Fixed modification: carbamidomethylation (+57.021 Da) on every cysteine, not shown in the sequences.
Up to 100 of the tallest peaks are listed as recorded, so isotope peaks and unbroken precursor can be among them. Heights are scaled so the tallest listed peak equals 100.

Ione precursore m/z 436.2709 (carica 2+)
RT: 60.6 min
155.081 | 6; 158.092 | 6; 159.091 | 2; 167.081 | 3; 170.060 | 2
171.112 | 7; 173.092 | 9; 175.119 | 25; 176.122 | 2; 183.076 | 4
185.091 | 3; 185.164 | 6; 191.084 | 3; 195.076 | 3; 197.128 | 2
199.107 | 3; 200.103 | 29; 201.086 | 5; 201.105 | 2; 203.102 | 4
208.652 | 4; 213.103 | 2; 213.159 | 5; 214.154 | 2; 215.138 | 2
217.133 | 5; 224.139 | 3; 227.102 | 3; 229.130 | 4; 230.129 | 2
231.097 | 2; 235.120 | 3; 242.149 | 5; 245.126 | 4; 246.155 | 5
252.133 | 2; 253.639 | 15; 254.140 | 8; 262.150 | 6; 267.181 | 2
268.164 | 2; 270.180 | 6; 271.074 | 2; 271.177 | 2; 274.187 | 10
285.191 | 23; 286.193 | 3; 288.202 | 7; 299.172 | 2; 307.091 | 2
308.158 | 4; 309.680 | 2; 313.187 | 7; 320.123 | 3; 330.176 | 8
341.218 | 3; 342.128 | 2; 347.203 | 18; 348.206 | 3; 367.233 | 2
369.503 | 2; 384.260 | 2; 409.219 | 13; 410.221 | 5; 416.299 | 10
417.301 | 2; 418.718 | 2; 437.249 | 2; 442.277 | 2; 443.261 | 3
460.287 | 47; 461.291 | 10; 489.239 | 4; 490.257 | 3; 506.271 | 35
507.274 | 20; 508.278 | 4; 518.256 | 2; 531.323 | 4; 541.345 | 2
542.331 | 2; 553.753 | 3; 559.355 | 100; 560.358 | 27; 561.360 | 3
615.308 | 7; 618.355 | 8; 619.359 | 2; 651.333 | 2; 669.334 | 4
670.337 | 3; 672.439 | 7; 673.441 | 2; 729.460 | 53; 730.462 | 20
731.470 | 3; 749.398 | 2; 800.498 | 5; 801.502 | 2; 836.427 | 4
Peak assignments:
ion	m/z
y1 +R	175.119
y2 +A	246.155
y3 +T	347.203
y4 +L	460.287
y5 +V	559.355
y6 +I	672.439
y7 +G	729.460
y8 +A	800.498
b3 +AAG	200.103
b4 +I	313.187
y1-NH3	158.092
y2-NH3	229.130
y3-NH3	330.176
y4-H2O	442.277
y4-NH3	443.261
y5-H2O	541.345
y5-NH3	542.331
y5-H2O²⁺	271.177
a4	285.191
internal-TA-H2O	155.081
internal-GI	171.112
internal-TA	173.092
internal-IV-CO	185.164
internal-LT-H2O	197.128
internal-IV	213.159
internal-LT	215.138
internal-AGI	242.149
internal-GIV	270.180
internal-AGIV	341.218
y1 isotope	176.122
b3 isotope	201.105
a4 isotope	286.193
y3 isotope	348.206
y4 isotope	461.291
y5 isotope	560.358
y5 2nd isotope	561.360
y6 isotope	673.441
y7 isotope	730.462
y7 2nd isotope	731.470
y8 isotope	801.502
Rank 1: AAGIVLTAR
Match probability: 99%
Mods: none | Molecular formula: C38H70N12O11 | Monoisotopic mass: 870.5287 Da | Precursor error: -1.7 ppm | Bonds covered: 8 of 8 | Protein match: Carboxyvinyl-carboxyphosphonate phosphorylmutase (SPO1085, Q5LUG9) | Location: 142-150 | Taxon: Ruegeria pomeroyi | Precursor neutral mass: 870.527 Da | Stretches of unproven order: none

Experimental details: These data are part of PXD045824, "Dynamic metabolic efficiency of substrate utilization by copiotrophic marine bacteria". The study covers Alteromonas macleodii and Ruegeria pomeroyi DSS-3. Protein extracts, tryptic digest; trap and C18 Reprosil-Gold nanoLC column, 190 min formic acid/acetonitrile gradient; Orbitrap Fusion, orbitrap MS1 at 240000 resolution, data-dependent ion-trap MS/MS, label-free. Sample details: strain: DSS-3; material: cells; medium: acetate. Proteolytic enzyme: trypsin. Data acquired on Orbitrap Fusion.